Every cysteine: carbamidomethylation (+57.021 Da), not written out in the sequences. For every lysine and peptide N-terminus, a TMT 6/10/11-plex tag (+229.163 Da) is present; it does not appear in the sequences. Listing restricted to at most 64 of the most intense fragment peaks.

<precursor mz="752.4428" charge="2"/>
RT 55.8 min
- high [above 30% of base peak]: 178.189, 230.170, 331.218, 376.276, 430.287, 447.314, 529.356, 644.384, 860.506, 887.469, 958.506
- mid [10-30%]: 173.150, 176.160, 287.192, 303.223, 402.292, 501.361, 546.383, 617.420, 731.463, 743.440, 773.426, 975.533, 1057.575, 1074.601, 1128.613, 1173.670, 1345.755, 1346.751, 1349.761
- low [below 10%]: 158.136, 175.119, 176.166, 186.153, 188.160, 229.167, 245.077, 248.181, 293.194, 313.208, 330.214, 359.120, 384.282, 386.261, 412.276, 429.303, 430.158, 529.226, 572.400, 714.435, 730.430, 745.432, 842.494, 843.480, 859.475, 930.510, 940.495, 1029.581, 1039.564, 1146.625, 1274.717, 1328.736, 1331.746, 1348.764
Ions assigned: y1 +K = 376.276, y2 +A = 447.314, y3 +V = 546.383, y4 +A = 617.420, y5 +N = 731.463, y6 +E = 860.506, y7 +D = 975.533, y8 +V = 1074.601, y9 +V = 1173.670, b1 +T = 331.218, b2 +V = 430.287, b3 +V = 529.356, b4 +D = 644.384, b5 +E = 773.426, b6 +N = 887.469, b7 +A = 958.506, b8 +V = 1057.575, b9 +A = 1128.613, y2-H2O = 429.303, y5-NH3 = 714.435, y6-H2O = 842.494, y6-NH3 = 843.480, b2-H2O = 412.276, b7-H2O = 940.495, b8-H2O = 1039.564, a1 = 303.223, a2 = 402.292, a3 = 501.361, a5 = 745.432, a6 = 859.475, a7 = 930.510, a8 = 1029.581, precursor-H2O(2+) = 743.440, DE internal = 245.077, DEN internal = 359.120, DENA internal = 430.158, cleaved tag = 230.170
Interpretation: TVVDENAVAK - 99%
Calculated mass: 1502.8710 Da
Error: +0.0 ppm
Share of listed intensity explained: 79%
Bond coverage: 9 of 9
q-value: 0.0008
Measured neutral mass: 1502.871 Da
Peptide ends: one end was not made by the enzyme

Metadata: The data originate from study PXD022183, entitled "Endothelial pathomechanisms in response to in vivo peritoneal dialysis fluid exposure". Derived from Homo sapiens. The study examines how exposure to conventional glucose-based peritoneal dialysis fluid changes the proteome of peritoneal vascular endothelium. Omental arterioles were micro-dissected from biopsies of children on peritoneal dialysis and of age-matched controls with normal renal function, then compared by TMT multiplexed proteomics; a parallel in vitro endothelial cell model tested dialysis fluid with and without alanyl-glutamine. Proteins were subjected to digestion with trypsin. Which instrument and fragmentation? Q Exactive and HCD.